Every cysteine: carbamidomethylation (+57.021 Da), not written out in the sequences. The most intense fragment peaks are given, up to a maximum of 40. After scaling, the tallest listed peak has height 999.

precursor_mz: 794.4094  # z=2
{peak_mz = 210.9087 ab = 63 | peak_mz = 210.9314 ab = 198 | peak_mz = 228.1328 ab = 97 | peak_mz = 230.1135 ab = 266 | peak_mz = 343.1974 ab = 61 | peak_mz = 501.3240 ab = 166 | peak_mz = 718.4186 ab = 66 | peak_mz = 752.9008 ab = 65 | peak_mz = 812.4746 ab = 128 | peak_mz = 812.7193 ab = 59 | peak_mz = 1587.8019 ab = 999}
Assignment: TQLSGSSDVPDLGRR
Assignment confidence: fairly confident
Modifications: none | Chemical formula: C64H110N22O25 | Monoisotopic mass: 1586.8012 Da | Error: +1.9 ppm | Intensity explained: 75% | Protein match: Cytochrome b6-f complex iron-sulfur subunit (petC, P26292) | Position in protein: 2-16 | Residues whose order the peaks leave open: T1-Q2, S4-D8, V9-D11, L12-R15
Fragment assignments:
230.11	b2
343.20	b3
501.32	y4
812.47	y7
1587.80	prec

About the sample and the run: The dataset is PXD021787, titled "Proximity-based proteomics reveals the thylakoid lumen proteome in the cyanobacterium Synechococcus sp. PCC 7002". Species listed for the study: Synechococcus sp. and Picosynechococcus sp. PCC 7002. Experimental condition: strain: PCC 7002; material: cells; medium: A+ medium, 37 °C, continuous light; treatment: biotin-phenol 2.5 mM 30 min then H2O2 10 mM 1 min (APEX2 labelling); extract: streptavidin enrichment of biotinylated proteins, on-bead trypsin digest. enzyme=trypsin. For these measurements the instrument was Q Exactive HF-X. Where isotope peaks gave a fragment's charge, it was converted to its singly charged m/z.